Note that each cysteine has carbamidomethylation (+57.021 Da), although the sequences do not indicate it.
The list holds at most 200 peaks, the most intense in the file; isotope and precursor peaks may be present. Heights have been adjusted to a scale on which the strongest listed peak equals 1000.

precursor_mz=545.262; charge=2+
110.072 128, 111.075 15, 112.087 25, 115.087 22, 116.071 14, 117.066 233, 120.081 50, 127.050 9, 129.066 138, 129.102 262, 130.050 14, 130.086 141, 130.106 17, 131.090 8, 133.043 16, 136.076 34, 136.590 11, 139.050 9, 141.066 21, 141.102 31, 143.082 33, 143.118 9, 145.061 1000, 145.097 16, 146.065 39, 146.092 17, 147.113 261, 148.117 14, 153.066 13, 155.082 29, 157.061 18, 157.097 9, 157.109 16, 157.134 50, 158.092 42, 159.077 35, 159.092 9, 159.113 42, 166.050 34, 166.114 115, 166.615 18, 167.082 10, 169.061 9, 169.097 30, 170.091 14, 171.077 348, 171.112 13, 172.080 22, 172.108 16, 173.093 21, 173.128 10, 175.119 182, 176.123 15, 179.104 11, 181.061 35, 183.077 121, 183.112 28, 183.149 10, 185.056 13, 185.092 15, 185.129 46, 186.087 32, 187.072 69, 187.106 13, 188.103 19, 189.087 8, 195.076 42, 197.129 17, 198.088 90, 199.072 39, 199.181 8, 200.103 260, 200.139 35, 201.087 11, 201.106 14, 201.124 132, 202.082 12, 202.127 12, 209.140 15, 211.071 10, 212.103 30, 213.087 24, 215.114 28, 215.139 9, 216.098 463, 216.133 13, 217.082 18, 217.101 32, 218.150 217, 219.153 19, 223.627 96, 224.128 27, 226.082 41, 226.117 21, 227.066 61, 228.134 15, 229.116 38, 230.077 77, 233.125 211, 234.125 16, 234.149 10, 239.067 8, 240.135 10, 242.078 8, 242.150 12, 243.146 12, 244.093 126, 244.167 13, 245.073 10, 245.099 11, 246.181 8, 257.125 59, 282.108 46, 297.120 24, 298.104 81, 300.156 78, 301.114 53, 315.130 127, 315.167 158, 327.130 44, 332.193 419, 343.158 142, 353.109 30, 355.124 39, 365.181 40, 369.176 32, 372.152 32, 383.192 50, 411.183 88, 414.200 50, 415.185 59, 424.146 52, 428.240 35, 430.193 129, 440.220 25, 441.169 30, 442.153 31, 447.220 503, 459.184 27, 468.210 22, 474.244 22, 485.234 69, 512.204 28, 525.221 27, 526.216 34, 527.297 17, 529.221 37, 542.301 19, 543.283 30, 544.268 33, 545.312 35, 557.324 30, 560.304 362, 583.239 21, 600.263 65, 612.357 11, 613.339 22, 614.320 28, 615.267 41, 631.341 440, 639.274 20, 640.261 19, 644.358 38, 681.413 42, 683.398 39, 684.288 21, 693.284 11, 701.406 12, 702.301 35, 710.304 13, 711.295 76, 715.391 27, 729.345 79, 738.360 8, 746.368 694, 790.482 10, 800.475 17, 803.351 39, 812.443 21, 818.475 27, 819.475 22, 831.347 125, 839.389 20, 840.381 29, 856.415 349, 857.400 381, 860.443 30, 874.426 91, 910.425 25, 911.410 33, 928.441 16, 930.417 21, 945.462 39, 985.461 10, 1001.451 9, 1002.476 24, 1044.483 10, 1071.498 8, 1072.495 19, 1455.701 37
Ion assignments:
147.113,y1 +K
218.150,y2 +A
332.193,y3 +N
447.220,y4 +D
560.304,y5 +L
631.341,y6 +A
746.368,y7 +D
874.426,y8 +Q
945.462,y9 +A
1002.476,y10 +G
145.061,b2 +SG
216.098,b3 +A
459.184,b5 +QD
129.102,y1-H2O
130.086,y1-NH3
200.139,y2-H2O
201.124,y2-NH3
315.167,y3-NH3
430.193,y4-NH3
543.283,y5-NH3
614.320,y6-NH3
729.345,y7-NH3
856.415,y8-H2O
857.400,y8-NH3
928.441,y9-NH3
985.461,y10-NH3
127.050,b2-H2O
198.088,b3-H2O
327.130,b4-NH3
441.169,b5-H2O
442.153,b5-NH3
117.066,a2
188.103,a3
129.066,internal GA
157.134,internal AL-CO
158.092,internal NA-CO
159.077,internal DA-CO
172.108,internal AQ-CO
185.129,internal AL
186.087,internal NA
187.072,internal DA
200.103,internal AQ
202.082,internal DN-CO
230.077,internal DN
244.093,internal QD
257.125,internal GAQ
300.156,internal DAL
301.114,internal DNA
315.130,internal AQD
372.152,internal GAQD
414.200,internal ALDN
415.185,internal DALD
130.106,y1-H2O isotope
131.090,y1-NH3 isotope
146.065,b2 isotope
148.117,y1 isotope
201.106,internal AQ isotope
202.127,y2-NH3 isotope
217.101,b3 isotope
219.153,y2 isotope
245.099,internal QD isotope
Peptide call: SGAQDALDNAK
Est. probability: 99%
Bonds covered: 10 of 10
Neutral mass: 1088.509 Da
Order not fixed by the main ion series: none

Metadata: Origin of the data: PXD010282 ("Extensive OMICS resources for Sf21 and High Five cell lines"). The study's record names Spodoptera frugiperda and Trichoplusia ni. Experimental condition: strain: Sf21; material: cells; extract: tryptic peptides, high pH reversed-phase prefractionated; method: MaxQuant Andromeda peak list, HCD FTMS. The proteins underwent trypsin digestion. These are deconvoluted peaks, so an ion of higher charge, the precursor included, can appear at its 1+ m/z.